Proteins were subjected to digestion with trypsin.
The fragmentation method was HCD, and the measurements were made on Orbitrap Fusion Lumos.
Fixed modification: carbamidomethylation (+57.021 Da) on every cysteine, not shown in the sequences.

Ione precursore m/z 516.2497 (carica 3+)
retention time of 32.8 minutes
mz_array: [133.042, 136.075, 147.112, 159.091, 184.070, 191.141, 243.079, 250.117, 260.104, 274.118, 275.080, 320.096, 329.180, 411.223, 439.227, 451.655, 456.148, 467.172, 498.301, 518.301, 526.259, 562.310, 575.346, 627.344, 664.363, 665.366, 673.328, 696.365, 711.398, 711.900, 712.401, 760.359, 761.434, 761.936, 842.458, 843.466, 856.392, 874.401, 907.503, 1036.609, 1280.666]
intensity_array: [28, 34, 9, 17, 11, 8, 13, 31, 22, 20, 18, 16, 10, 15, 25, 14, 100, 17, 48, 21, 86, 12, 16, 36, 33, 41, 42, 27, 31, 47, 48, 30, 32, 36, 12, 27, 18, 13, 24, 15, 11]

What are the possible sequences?
RLLN(deam)ECSFSYTR (very high, 98%)

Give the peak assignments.
133.042 [immonium C(cam)]; 136.075 [immonium Y]; 439.227 [y3]; 498.301 [b4]; 526.259 [y4]; 627.344 [b5]; 673.328 [y5]; 760.359 [y6]; 856.392 [b7-18]; 874.401 [b7]

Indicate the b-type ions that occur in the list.
b4, b5 and b7.

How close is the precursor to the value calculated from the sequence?
The calculated value is m/z 516.2488, and the resulting error is +1.7 ppm.

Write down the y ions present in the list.
y3, y4, y5 and y6.

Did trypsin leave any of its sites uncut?
1; cleavage was missed after R1.